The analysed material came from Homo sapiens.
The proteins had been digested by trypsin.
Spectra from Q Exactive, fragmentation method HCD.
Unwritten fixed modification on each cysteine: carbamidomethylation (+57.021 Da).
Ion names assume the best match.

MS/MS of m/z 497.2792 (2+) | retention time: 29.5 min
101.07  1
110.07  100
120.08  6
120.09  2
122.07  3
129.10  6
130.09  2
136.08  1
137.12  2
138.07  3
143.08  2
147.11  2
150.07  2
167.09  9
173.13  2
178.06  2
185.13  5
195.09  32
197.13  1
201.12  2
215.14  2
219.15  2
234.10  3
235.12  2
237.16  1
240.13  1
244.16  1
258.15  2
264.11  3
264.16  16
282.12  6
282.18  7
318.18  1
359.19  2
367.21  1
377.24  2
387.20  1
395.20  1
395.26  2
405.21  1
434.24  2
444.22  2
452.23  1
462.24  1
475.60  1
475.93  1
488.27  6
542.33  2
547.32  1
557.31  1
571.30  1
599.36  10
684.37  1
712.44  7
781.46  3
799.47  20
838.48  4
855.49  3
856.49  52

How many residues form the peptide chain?
A total of 9 residues.

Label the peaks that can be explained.
y1 +R(+10) at 185.13; y2 +P at 282.18; y3 +L at 395.26; y4 +F at 542.33; y5 +G at 599.36; y6 +L at 712.44; y7 +S at 799.47; y8 +G at 856.49; b2 +HG at 195.09; b3 +S at 282.12; b4 +L at 395.20; b5 +G at 452.23; y7-H2O at 781.46; y8-H2O at 838.48; a2 at 167.09; a4 at 367.21; p-H2O(2+) at 488.27; internal-SL-CO at 173.13; internal-SL at 201.12; internal-GSL-H2O at 240.13; internal-GSL at 258.15; internal-LGF at 318.18; internal-SLGF at 405.21; Imm-H at 110.07; Imm-F at 120.08

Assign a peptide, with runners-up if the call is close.
HGSLGFLPR(+10)
Posterior probability: 99%

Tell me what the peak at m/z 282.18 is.
The signal at m/z 282.18 is annotated y2: the last 2 residues (PR), charge 1+.

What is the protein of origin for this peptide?
Large ribosomal subunit protein uL3 (RPL3, P39023), residues 11 to 19.

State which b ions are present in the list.
b2, b3, b4 and b5.

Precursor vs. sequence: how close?
The expected m/z is 497.2788, making the error +0.7 ppm.